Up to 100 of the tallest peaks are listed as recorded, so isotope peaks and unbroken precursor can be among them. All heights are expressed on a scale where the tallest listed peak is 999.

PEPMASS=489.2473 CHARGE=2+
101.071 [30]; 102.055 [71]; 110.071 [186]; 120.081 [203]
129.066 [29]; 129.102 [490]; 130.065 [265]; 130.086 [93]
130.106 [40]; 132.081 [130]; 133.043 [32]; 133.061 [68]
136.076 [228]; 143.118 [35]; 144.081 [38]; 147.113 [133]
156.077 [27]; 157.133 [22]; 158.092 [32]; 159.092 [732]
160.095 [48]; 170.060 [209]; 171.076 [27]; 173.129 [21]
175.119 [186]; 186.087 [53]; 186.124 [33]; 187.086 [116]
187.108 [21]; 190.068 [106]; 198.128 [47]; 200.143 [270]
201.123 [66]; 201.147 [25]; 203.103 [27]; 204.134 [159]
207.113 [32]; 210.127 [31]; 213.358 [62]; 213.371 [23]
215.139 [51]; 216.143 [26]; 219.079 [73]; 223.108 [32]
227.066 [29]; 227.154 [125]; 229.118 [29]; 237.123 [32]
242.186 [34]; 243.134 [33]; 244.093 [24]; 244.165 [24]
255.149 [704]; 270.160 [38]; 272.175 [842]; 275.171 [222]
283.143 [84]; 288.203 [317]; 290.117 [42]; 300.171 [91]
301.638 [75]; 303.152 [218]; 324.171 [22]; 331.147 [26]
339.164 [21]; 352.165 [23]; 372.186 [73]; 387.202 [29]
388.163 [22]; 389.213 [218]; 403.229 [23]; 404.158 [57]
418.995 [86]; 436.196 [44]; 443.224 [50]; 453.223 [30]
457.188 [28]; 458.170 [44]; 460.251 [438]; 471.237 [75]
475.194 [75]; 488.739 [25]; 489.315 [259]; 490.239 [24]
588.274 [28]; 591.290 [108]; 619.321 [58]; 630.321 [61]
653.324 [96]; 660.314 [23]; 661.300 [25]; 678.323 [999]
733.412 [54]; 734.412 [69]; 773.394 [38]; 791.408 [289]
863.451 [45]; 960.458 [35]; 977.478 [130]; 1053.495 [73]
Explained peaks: 101.071 is AG-CO internal, 129.066 is AG internal, 129.102 is y1-H2O, 130.086 is y1-NH3, 130.106 is y1-H2O+i, 147.113 is y1, 158.092 is AN-CO internal, 159.092 is immonium W, 160.095 is immonium W+i, 173.129 is LS-CO internal, 186.087 is AN internal, 186.124 is y2-H2O, 187.108 is y2-NH3, 201.123 is LS internal, 204.134 is y2, 219.079 is SM internal, 272.175 is a2, 275.171 is y3, 290.117 is SMA internal, 300.171 is b2, 372.186 is y4-NH3, 387.202 is b3, 388.163 is MANA internal, 389.213 is y4, 404.158 is SMAN internal, 443.224 is y5-NH3, 460.251 is y5, 591.290 is y6, 660.314 is y7-H2O, 661.300 is y7-NH3, 678.323 is y7, 773.394 is y8-H2O, 791.408 is y8
Best candidate: WLSMANAGK
Assignment confidence: near certain, 99%
Modifications: none; Molecular formula: C43H68N12O12S; Monoisotopic mass: 976.4800 Da; Mass error: +0.0 ppm; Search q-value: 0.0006; Peptide ends: one end was not made by the enzyme; Stretches of unproven order: none

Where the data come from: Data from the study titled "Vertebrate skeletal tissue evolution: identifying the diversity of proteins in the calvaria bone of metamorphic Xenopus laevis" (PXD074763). The specimen is from Xenopus laevis. Sample conditions: material: calvaria bone (frontoparietal); time: stage NF60 (metamorphic tadpole). The proteins were cleaved with trypsin. Recorded on Q Exactive HF-X. The software merged each recognised isotope cluster into one peak at charge 1.